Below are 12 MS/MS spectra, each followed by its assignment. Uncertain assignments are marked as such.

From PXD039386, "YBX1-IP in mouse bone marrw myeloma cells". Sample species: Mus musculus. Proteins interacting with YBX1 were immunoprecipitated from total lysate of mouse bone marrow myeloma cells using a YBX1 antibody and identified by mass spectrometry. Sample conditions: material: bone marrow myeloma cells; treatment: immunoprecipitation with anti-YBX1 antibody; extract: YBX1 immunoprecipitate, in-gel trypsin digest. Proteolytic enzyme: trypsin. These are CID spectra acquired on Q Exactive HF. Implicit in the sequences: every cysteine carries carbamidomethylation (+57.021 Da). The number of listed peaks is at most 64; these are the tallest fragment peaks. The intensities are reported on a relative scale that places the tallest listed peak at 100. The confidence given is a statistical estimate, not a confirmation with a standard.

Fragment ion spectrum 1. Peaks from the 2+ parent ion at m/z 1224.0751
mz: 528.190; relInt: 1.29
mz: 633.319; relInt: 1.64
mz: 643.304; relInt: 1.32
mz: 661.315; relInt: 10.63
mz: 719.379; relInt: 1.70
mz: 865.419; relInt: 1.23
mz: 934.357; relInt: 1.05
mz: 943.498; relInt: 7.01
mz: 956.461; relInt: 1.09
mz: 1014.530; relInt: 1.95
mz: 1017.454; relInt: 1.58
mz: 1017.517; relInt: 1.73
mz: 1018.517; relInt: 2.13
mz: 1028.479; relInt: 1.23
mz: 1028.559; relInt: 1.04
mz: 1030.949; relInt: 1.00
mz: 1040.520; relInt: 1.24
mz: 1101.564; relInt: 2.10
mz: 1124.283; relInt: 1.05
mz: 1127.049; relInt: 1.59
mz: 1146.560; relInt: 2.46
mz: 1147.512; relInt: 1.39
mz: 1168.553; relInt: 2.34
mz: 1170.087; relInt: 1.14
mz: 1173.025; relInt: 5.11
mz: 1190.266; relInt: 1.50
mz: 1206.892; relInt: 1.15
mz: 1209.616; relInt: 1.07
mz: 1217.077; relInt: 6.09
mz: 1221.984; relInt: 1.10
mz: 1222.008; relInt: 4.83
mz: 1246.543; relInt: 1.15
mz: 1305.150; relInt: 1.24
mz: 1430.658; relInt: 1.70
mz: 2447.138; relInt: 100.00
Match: ISSSSAQPCVEEASAPQDSLAQGK
Match confidence: 0.60
Also possible: something unlisted (0.40)
Peak annotations: 943.498 y9+, 1014.530 y10+, 1101.564 y11+, 1430.658 y14+, 661.315 b7+, 1017.454 b10+, 1028.479 y20-NH3++, 643.304 b7-H2O+, 633.319 a7+, 2447.138 p+

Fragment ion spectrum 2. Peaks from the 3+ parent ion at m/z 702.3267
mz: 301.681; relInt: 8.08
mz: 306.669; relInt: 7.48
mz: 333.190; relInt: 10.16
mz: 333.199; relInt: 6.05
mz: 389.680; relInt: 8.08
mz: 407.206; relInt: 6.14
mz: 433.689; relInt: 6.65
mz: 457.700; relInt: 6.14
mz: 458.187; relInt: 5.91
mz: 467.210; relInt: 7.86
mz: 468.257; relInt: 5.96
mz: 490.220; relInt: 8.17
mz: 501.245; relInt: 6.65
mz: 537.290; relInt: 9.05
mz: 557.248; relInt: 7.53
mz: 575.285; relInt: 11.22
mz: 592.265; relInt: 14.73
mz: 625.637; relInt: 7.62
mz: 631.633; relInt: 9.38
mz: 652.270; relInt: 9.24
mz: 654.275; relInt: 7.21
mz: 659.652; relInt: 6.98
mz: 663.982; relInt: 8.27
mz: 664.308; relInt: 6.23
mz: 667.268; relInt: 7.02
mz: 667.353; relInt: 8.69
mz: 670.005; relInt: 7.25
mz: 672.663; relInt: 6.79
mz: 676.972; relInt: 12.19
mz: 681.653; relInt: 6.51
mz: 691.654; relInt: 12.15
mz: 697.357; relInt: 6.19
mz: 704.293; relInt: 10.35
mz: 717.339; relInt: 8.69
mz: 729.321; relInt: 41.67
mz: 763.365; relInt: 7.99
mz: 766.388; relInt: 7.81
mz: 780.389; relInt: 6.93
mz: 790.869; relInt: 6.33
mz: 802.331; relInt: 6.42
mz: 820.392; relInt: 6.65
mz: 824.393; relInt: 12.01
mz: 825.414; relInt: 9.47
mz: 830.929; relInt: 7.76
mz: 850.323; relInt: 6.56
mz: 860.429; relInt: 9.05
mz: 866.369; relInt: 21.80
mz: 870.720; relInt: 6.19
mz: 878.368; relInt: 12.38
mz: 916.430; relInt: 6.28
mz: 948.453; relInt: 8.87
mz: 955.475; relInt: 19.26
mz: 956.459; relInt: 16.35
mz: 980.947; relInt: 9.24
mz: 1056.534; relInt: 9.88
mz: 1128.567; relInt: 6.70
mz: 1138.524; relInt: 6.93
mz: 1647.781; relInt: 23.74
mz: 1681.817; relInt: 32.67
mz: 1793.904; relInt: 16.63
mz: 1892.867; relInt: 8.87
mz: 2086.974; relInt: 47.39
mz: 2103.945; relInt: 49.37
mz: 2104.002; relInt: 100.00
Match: DPGSTQFSHHWYLTDWK
Match confidence: 0.90
Calculated mass: 2103.9439 Da
Peak annotations: 333.190 y2+, 825.414 y6+, 1647.781 y12+, 824.393 y12++, 1892.867 y15+, 663.982 y16+++, 458.187 b5+, 802.331 b8-H2O+, 878.368 b15-NH3++

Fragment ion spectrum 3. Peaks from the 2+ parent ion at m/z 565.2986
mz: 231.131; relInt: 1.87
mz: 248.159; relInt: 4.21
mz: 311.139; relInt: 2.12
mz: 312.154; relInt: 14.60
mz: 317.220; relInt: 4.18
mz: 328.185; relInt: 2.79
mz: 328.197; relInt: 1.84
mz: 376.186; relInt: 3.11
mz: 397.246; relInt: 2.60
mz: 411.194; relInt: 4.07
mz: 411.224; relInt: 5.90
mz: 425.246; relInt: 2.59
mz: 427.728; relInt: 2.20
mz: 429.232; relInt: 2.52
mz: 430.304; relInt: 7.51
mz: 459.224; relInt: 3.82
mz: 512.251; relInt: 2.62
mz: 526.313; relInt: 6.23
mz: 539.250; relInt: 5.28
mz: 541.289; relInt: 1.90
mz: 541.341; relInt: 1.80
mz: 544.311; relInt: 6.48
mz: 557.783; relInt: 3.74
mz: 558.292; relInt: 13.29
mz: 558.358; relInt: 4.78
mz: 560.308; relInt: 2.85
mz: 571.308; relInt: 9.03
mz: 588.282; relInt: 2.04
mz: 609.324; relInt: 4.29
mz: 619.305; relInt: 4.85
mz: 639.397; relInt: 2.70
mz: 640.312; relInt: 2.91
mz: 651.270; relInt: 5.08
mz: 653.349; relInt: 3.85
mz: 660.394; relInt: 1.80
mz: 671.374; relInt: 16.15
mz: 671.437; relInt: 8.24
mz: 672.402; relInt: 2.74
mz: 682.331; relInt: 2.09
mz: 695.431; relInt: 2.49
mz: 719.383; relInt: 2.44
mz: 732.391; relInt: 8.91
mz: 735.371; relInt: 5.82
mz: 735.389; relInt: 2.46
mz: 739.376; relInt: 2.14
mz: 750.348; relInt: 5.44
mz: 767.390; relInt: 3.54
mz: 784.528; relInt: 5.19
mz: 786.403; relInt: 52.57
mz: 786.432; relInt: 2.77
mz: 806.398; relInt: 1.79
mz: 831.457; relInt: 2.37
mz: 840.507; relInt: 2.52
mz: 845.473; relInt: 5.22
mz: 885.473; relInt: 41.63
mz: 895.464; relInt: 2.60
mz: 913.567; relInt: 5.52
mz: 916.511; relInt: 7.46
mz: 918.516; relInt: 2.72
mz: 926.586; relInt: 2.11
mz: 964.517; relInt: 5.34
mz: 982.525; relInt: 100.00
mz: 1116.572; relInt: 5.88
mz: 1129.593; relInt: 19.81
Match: FPVDIFYTK
Match confidence: 0.99
Calculated mass: 1128.5855 Da
Peak annotations: 248.159 y2+, 411.224 y3+, 558.292 y4+, 671.374 y5+, 786.403 y6+, 885.473 y7+, 982.525 y8+, 459.224 b4+, 719.383 b6+, 231.131 y2-NH3+, 964.517 y8-H2O+, 1129.593 p+, 311.139 internal-FY, 312.154 internal-PVD, 328.185 internal-VDI, 376.186 internal-DIF, 539.250 internal-DIFY, 735.371 internal-PVDIFY

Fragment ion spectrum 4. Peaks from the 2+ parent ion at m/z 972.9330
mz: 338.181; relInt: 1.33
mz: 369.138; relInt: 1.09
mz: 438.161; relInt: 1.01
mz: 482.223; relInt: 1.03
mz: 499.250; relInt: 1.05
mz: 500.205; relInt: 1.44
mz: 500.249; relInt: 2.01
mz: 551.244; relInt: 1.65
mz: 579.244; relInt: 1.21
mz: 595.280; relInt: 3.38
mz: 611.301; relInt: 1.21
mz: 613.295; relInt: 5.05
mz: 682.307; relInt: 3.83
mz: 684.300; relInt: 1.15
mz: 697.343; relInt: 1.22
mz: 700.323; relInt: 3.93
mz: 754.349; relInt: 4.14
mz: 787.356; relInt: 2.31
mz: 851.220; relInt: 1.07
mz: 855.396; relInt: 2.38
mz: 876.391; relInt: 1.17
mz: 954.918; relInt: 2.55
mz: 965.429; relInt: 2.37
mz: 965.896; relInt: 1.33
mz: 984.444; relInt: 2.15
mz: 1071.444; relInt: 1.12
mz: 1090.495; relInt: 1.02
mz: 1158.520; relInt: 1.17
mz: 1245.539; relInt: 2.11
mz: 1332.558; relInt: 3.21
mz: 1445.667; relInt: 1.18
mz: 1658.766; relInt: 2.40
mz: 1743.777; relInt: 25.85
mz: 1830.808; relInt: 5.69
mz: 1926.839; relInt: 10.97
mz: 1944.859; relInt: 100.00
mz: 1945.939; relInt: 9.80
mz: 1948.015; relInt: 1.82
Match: NSPSNLSSSSETGSGGGTYR
Match confidence: 0.99
Calculated mass: 1943.8457 Da
Peak annotations: 338.181 y2+, 754.349 y8+, 855.396 y9+, 984.444 y10+, 1158.520 y12+, 1245.539 y13+, 1332.558 y14+, 1445.667 y15+, 1743.777 y18+, 1830.808 y19+, 500.205 b5+, 613.295 b6+, 700.323 b7+, 787.356 b8+, 369.138 b4-NH3+, 595.280 b6-H2O+, 682.307 b7-H2O+, 1944.859 p+, 499.250 internal-PSNLS

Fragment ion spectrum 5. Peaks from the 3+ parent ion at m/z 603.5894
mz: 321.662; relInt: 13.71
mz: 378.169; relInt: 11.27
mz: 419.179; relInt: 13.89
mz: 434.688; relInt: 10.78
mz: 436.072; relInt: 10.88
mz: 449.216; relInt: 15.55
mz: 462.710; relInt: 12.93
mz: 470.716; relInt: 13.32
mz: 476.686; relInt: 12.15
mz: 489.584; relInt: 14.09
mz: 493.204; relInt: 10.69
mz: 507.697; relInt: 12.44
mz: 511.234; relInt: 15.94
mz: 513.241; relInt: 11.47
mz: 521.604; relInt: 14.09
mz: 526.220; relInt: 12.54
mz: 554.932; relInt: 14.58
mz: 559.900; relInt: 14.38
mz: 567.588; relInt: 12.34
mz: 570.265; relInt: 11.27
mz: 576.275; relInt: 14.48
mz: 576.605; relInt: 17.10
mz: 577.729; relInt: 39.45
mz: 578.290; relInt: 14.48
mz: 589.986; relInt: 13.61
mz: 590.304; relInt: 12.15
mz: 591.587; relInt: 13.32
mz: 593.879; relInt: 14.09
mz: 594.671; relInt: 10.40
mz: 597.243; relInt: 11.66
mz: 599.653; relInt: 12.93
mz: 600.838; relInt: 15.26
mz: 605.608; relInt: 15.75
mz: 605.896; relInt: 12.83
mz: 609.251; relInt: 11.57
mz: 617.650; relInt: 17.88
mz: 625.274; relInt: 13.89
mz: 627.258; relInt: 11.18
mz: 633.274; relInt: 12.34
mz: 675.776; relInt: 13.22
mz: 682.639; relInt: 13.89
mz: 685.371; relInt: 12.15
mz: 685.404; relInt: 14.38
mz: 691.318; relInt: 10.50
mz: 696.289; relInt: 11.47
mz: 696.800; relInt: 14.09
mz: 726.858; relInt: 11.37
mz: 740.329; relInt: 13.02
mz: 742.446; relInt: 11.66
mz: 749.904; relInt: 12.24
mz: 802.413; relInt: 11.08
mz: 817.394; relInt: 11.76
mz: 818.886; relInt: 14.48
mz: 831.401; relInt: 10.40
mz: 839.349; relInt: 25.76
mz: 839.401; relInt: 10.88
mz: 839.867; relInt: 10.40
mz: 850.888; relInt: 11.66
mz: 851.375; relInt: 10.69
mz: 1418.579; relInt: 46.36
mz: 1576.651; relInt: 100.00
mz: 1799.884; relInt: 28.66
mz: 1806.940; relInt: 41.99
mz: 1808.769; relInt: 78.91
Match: MTWHVHCFTCAACK
Match confidence: 0.99
Calculated mass: 1807.7415 Da
Peak annotations: 449.216 y4+, 609.251 y5+, 577.729 y9++, 627.258 y10++, 1576.651 y12+, 526.220 y12+++, 839.349 y13++, 419.179 b3+

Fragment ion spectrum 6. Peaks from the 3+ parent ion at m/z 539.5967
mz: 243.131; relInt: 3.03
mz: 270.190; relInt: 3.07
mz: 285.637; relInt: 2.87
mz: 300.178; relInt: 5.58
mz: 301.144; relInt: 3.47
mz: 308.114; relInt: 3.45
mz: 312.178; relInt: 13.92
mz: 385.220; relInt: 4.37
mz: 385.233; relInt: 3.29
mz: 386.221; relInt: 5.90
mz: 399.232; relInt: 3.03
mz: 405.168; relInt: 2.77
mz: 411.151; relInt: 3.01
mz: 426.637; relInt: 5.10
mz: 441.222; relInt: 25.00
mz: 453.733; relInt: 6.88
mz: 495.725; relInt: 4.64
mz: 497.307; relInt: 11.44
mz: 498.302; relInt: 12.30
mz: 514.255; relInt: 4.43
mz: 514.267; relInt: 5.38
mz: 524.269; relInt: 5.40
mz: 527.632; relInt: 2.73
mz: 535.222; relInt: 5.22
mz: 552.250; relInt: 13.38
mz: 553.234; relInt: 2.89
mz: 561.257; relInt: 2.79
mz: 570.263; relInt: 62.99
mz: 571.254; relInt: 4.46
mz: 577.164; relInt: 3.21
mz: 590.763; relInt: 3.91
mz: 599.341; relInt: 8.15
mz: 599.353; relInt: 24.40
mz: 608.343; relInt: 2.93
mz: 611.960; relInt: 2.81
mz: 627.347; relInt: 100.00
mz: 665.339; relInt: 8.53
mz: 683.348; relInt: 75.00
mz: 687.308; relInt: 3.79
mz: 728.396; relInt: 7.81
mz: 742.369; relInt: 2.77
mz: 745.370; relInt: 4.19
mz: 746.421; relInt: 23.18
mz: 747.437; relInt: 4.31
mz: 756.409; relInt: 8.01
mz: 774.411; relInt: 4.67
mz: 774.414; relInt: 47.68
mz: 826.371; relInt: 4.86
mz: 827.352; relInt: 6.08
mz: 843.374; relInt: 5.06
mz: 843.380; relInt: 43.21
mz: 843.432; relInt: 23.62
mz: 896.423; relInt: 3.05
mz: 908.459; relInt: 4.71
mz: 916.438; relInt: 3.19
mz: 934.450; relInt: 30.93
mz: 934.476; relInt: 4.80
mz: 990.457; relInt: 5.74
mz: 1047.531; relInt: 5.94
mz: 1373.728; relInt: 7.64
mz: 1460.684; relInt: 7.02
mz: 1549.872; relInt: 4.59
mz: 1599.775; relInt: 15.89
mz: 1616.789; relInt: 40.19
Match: IRDLEFCLEEHR
Match confidence: 0.99
Calculated mass: 1615.7777 Da
Peak annotations: 312.178 y2+, 441.222 y3+, 570.263 y4+, 285.637 y4++, 683.348 y5+, 843.380 y6+, 990.457 y7+, 495.725 y7++, 270.190 b2+, 385.220 b3+, 498.302 b4+, 627.347 b5+, 774.414 b6+, 934.450 b7+, 1047.531 b8+, 524.269 b8++, 552.250 y4-H2O+, 553.234 y4-NH3+, 665.339 y5-H2O+, 756.409 b6-H2O+, 916.438 b7-H2O+, 599.353 a5+, 746.421 a6+, 1616.789 p+

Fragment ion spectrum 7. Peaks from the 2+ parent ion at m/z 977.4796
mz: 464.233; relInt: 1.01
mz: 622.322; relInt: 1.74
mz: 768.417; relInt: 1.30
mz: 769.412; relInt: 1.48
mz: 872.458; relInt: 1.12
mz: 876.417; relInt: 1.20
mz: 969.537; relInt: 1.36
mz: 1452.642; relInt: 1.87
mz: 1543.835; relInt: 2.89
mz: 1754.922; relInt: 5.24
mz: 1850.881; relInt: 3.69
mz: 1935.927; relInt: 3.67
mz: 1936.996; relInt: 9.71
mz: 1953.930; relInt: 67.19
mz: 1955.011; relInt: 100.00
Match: TTSVISHTYEEIETESK
Match confidence: 0.60
Also possible: something unlisted (0.40)
Peak annotations: 464.233 y4+, 1452.642 y12+, 876.417 y15++, 1953.930 p+

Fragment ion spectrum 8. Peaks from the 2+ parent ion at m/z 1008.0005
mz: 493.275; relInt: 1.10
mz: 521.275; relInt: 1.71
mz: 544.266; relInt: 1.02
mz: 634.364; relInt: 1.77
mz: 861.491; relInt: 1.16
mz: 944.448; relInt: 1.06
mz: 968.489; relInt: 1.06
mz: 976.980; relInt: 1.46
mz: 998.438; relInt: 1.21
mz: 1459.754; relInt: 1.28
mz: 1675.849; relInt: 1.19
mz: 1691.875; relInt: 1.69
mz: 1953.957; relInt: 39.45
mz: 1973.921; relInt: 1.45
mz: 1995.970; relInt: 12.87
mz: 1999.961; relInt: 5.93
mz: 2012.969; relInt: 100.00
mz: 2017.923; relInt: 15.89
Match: (-17.03)-QNVPVINITYDSSPEEVK
Match confidence: 0.60
Also possible: something unlisted (0.40)
Peak annotations: 521.275 b5+, 634.364 b6+, 861.491 b8+, 493.275 a5+

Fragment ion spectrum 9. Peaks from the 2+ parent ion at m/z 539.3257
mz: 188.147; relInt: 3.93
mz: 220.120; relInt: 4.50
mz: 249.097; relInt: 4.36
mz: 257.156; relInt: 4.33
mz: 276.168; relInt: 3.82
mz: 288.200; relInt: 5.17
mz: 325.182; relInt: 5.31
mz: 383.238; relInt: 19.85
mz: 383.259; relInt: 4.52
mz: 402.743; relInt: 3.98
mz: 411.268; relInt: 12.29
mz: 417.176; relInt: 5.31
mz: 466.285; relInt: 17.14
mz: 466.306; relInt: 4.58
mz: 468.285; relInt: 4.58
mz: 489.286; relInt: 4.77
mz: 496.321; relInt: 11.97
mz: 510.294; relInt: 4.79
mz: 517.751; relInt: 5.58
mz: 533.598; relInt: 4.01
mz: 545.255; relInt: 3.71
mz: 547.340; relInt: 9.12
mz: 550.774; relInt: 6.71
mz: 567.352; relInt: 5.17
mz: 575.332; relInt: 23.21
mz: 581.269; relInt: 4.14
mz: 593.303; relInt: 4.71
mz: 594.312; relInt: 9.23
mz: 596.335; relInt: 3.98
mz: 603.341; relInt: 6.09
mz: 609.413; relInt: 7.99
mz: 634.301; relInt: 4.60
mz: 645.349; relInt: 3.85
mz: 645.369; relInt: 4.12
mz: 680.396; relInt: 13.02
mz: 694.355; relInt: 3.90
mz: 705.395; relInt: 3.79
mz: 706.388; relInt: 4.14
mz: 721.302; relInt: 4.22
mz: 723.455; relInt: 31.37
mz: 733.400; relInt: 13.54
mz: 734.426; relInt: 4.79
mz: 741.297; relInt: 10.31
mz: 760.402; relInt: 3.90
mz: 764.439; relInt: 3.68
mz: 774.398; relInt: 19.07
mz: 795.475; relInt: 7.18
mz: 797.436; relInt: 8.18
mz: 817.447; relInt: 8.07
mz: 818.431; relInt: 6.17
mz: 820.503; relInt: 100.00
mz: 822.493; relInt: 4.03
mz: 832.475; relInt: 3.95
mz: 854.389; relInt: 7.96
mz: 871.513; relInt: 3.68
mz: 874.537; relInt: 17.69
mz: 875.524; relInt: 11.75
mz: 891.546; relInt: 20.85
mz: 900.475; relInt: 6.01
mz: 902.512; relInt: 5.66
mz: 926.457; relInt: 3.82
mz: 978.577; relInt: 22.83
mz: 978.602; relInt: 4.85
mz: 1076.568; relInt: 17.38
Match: VSAPNLLHVK
Match confidence: 0.99
Calculated mass: 1076.6342 Da
Peak annotations: 383.238 y3+, 496.321 y4+, 609.413 y5+, 723.455 y6+, 820.503 y7+, 891.546 y8+, 978.577 y9+, 832.475 b8+, 575.332 internal-PNLLH

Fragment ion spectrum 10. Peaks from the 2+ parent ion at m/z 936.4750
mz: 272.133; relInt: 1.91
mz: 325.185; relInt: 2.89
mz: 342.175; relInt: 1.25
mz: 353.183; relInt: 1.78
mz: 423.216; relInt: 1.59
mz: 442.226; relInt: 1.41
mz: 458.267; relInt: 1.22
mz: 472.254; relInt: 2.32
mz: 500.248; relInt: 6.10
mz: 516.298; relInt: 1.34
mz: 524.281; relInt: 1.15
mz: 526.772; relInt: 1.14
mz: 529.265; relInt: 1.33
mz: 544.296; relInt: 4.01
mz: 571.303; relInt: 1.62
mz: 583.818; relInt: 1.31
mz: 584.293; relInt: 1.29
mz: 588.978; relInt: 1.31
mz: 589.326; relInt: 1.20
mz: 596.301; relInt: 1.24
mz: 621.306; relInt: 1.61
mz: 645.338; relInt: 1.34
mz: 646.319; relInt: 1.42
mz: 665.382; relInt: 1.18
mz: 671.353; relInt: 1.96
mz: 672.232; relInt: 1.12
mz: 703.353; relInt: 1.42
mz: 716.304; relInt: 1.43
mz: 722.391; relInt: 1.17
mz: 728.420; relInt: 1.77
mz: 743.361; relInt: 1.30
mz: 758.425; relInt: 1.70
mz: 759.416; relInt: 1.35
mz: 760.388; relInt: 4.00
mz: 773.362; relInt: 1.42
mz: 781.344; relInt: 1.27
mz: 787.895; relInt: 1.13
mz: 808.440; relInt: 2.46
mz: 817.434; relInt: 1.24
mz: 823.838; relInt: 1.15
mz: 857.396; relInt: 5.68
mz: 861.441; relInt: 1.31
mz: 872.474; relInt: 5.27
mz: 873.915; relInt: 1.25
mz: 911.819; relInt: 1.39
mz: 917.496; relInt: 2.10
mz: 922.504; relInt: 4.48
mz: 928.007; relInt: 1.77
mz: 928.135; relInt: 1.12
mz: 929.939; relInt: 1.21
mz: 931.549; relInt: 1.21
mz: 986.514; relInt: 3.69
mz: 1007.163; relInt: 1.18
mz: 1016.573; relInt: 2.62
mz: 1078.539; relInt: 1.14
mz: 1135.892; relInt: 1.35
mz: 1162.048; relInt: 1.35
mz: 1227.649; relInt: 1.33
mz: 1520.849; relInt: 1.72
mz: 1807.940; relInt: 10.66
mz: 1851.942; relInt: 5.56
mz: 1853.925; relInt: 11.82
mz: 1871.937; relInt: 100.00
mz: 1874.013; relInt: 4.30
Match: (-17.03)-QIGAFSEGINNLTHM(+15.99)LK
Match confidence: 0.90
Calculated mass: 1870.9247 Da
Peak annotations: 544.296 y4+, 645.338 y5+, 758.425 y6+, 872.474 y7+, 986.514 y8+, 760.388 y13++, 353.183 b4+, 500.248 b5+, 773.362 b8+, 1871.937 p+

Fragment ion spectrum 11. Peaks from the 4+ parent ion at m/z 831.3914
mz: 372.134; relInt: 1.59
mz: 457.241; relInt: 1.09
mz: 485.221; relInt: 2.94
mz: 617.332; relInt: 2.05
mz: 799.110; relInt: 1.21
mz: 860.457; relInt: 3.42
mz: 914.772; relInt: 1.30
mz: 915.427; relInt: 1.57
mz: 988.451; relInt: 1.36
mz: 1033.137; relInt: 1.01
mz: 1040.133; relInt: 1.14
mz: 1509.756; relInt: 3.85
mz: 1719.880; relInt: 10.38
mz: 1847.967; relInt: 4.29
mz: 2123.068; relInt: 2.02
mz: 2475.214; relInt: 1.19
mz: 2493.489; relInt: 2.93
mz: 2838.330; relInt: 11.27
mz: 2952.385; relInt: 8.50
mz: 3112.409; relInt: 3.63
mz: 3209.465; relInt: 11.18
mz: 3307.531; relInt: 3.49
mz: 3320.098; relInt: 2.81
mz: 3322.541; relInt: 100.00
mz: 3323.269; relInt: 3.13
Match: LPCNPCATTNACDKPIGPCVPNPCVTRPR
Match confidence: 0.90
Calculated mass: 3321.5297 Da
Peak annotations: 1509.756 y13+, 1719.880 y15+, 860.457 y15++, 1847.967 y16+, 2123.068 y18+, 2838.330 y25+, 2952.385 y26+, 3112.409 y27+, 3209.465 y28+, 485.221 b4+, 3322.541 p+, 372.134 internal-PCN

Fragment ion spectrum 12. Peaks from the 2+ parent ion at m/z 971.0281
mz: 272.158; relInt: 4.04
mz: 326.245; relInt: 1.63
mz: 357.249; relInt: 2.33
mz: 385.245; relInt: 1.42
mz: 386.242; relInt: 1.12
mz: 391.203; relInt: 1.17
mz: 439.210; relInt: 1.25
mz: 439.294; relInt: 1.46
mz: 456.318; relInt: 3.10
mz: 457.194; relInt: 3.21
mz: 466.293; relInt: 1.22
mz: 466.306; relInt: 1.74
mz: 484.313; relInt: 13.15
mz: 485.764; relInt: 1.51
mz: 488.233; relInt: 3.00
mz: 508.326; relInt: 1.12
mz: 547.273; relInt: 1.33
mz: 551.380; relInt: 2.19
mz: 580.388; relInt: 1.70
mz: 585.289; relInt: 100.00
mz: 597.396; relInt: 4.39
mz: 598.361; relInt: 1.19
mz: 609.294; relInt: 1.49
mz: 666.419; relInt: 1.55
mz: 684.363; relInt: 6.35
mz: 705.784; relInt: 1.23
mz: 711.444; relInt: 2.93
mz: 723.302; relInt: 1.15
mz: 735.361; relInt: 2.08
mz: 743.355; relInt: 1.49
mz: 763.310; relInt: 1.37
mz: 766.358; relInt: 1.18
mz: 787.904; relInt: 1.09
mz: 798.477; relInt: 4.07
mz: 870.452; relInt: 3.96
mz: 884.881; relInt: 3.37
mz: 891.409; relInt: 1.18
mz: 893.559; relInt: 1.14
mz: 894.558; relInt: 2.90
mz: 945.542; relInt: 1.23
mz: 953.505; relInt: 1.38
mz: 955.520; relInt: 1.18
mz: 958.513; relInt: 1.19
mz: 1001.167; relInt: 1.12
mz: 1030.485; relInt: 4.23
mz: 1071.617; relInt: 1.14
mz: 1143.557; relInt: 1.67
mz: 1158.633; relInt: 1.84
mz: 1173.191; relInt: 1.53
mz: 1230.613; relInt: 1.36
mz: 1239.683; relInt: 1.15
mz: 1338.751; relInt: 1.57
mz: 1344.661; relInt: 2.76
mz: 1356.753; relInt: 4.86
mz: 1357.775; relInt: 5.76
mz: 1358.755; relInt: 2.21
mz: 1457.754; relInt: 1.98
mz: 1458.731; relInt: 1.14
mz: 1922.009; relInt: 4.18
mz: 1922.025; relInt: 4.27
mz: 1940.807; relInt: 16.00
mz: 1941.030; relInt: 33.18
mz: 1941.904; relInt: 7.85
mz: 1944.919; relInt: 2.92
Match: LGTLVLNSLCSVVPPDEK
Match confidence: 0.99
Calculated mass: 1940.0289 Da
Peak annotations: 488.233 y4+, 585.289 y5+, 684.363 y6+, 870.452 y8+, 1030.485 y9+, 1143.557 y10+, 1230.613 y11+, 1344.661 y12+, 1457.754 y13+, 272.158 b3+, 385.245 b4+, 484.313 b5+, 597.396 b6+, 711.444 b7+, 798.477 b8+, 1158.633 b11+, 1356.753 b13+, 466.306 b5-H2O+, 893.559 b9-H2O+, 1239.683 b12-H2O+, 1338.751 b13-H2O+, 357.249 a4+, 456.318 a5+, 1941.030 p+, 326.245 internal-LVL